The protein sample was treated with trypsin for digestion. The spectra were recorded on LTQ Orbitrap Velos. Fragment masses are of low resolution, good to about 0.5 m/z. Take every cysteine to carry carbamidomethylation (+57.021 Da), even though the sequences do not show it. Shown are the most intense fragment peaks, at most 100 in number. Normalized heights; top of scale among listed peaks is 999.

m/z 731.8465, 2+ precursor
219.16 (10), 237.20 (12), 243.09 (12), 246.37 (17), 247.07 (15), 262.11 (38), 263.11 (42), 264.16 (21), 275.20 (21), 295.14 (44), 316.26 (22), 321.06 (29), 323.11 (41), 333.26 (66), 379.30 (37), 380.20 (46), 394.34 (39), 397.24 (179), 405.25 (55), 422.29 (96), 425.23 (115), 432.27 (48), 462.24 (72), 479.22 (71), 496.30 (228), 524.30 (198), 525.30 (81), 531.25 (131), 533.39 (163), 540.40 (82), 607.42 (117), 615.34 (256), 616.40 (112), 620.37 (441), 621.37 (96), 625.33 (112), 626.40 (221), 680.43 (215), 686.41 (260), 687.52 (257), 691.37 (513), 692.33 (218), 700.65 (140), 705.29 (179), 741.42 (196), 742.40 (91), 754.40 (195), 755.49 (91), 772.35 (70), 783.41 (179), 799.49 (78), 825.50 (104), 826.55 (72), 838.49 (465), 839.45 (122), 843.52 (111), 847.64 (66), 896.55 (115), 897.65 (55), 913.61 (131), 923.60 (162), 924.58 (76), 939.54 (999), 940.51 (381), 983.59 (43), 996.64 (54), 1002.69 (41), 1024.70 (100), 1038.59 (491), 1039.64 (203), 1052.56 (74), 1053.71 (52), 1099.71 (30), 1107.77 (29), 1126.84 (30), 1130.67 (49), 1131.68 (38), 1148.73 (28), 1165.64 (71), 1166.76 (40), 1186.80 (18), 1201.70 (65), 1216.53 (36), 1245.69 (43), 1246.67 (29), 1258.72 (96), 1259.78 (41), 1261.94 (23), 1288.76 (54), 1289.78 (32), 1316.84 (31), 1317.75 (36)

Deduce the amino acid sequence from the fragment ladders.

The precursor at m/z 731.8465 with charge 2+ has a neutral mass of 1461.678 Da.

y ions read from the C-terminal end; the starting point is water plus a proton (19.018):
y? 333.26: +314.24 = a gap that fits K/Q + W (order open)
y? 462.24: +128.98 = E
y? 533.39: +71.15 = A
y? 620.37: +86.98 = S
y? 691.37: +71.00 = A
y? 838.49: +147.12 = F
y? 939.54: +101.05 = T
y? 1038.59: +99.05 = V
y? 1201.70: +163.11 = Y
y? 1258.72: +57.02 = G
Going from the last y ion to the whole peptide (MH+): 203.97 = a gap that fits F + G, or G + M(+15.99) (order open)

Series: b; read from: N-terminus; start: a proton (1.007):
b? 262.11: +261.10 = a gap that fits C(+57.02) + T, or F + N, or M(+15.99) + N (order open)
b? 425.23: +163.12 = Y
b? 524.30: +99.07 = V
b? 625.33: +101.03 = T
b? 772.35: +147.02 = F
b? 843.52: +71.17 = A
b? 1130.67: +287.15 = a gap that fits M + R, or T + W (order open)
b? 1245.69: +115.02 = D
From the final b ion to the full peptide (MH+, water subtracted): 198.99 = a gap that fits A + K/Q (order open)

What the steps support is (203.97 Da)GYVTFASAED(198.99 Da); they leave the rest open.

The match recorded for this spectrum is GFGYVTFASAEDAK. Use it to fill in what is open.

- GF: calculated 204.090, observed 203.97
- AK: calculated 199.132, observed 198.99
Calculated mass 1461.678 Da; observed 1461.678 Da.

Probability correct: 99%
What each peak is:
b3+: 262.11
y3-NH3+: 316.26
y3+: 333.26
a4+: 397.24
b4+: 425.23
y4+: 462.24
a5+: 496.30
b5+: 524.30
b5+ iso1: 525.30
y5+: 533.39
b6-H2O+: 607.42
y6+: 620.37
y6+ iso1: 621.37
b6+: 625.33
y7+: 691.37
y7+ iso1: 692.33
b7-H2O+: 754.40
b7-H2O+ iso1: 755.49
b7+: 772.35
b8-H2O+: 825.50
y8+: 838.49
y8+ iso1: 839.45
b8+: 843.52
y9+: 939.54
y9+ iso1: 940.51
b10-H2O+: 983.59
y10+: 1038.59
y10+ iso1: 1039.64
b11+: 1130.67
b11+ iso1: 1131.68
y11+: 1201.70
b12+: 1245.69
b12+ iso1: 1246.67
y12+: 1258.72
y12+ iso1: 1259.78